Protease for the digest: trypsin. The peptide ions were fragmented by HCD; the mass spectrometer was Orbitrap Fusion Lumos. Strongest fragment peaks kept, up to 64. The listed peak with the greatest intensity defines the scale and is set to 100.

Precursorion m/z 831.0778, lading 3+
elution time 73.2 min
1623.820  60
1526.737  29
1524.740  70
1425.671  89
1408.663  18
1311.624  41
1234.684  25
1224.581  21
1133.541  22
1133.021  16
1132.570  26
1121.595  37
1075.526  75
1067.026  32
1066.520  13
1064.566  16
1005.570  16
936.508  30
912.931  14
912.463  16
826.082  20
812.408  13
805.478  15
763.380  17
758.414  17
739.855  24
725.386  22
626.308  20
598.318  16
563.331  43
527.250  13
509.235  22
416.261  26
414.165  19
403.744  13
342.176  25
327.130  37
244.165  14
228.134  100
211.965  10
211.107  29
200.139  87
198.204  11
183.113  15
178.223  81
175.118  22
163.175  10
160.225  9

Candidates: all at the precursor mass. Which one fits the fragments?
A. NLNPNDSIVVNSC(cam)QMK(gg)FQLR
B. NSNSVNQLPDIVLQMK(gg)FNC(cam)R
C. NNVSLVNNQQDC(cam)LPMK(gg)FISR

Choice A, NLNPNDSIVVNSC(cam)QMK(gg)FQLR. Matched b and y ions: 16 for A, 1 for B and 1 for C.

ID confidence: firm
Fragment annotation: y1 at 175.118, a2 at 200.139, b2-NH3 at 211.107, b2 at 228.134, int PND at 327.130, b3 at 342.176, int PNDS at 414.165, y3 at 416.261, y4 at 563.331, y5 at 805.478, y12++ at 812.408, y14++ at 912.463, y6 at 936.508, y7 at 1064.566, y17-H2O++ at 1066.520, y17-NH3++ at 1067.026, y17++ at 1075.526, y8 at 1224.581, y9 at 1311.624, y10-NH3 at 1408.663, y10 at 1425.671, y11 at 1524.740, y12 at 1623.820